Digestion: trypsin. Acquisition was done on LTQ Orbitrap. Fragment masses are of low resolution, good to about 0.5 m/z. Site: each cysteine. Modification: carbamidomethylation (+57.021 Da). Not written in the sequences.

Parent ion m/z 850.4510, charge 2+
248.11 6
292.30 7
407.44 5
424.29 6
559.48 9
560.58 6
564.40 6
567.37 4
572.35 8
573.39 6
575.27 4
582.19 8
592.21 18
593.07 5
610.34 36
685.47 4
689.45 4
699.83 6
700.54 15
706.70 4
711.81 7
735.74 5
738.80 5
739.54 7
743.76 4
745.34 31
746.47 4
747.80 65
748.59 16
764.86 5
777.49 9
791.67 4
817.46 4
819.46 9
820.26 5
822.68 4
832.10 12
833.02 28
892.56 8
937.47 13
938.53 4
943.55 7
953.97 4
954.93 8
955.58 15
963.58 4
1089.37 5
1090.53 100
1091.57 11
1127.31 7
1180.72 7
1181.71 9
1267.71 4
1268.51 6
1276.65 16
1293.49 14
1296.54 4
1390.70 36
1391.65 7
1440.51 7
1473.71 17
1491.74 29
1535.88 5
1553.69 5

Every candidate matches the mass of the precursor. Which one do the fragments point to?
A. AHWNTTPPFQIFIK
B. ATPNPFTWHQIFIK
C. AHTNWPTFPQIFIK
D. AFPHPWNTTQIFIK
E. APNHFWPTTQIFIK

Candidate C. Matched b and y ion counts: 12 for A, 8 for B, 15 for C, 6 for D and 7 for E.

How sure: 99%
Fragment ions: y6 at 745.34, y7 at 892.56, y9 at 1090.53, y10 at 1276.65, y11 at 1390.70, y12 at 1491.74, b4 at 424.29, b5 at 610.34, b8 at 955.58, b11 at 1293.49, b12 at 1440.51, b13 at 1553.69, b13(2+) at 777.49, y12-H2O at 1473.71, b5-H2O at 592.21, b6-H2O at 689.45, b8-H2O at 937.47, b13-H2O at 1535.88, a5 at 582.19, b8-H2O+i at 938.53, y9+i at 1091.57, y11+i at 1391.65